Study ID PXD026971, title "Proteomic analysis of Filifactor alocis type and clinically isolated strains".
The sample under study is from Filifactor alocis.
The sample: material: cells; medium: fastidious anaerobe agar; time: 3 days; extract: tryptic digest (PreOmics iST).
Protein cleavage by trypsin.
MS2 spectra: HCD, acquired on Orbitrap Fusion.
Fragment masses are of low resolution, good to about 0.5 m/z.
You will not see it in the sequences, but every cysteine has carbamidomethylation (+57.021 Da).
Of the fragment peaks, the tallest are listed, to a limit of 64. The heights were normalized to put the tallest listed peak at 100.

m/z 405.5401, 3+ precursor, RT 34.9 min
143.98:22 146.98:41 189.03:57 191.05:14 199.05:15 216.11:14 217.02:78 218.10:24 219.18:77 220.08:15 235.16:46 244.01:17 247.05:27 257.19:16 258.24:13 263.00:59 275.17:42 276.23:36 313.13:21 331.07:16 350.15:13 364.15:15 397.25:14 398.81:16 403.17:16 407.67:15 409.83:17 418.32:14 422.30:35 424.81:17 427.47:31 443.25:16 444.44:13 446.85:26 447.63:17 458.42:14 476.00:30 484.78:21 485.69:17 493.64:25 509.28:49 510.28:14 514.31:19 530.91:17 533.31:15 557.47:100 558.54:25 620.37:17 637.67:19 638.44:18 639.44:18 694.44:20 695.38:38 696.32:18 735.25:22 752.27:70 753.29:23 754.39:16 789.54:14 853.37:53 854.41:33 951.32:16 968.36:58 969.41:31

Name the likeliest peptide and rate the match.
VFDTNESFKK
Estimated confidence: 0.99

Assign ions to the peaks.
146.98 -> y1, 275.17 -> y2, 422.30 -> y3, 509.28 -> y4, 752.27 -> y6, 853.37 -> y7, 427.47 -> y7++, 968.36 -> y8, 484.78 -> y8++, 247.05 -> b2, 397.25 -> b7++, 735.25 -> y6-NH3, 951.32 -> y8-NH3, 219.18 -> a2, 510.28 -> y4 M+1, 753.29 -> y6 M+1, 854.41 -> y7 M+1, 969.41 -> y8 M+1

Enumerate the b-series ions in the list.
b2 and b7.

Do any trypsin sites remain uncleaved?
1 altogether: after K9.

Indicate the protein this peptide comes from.
Arginine deiminase (arcA, D6GTZ4), residues 250 to 259.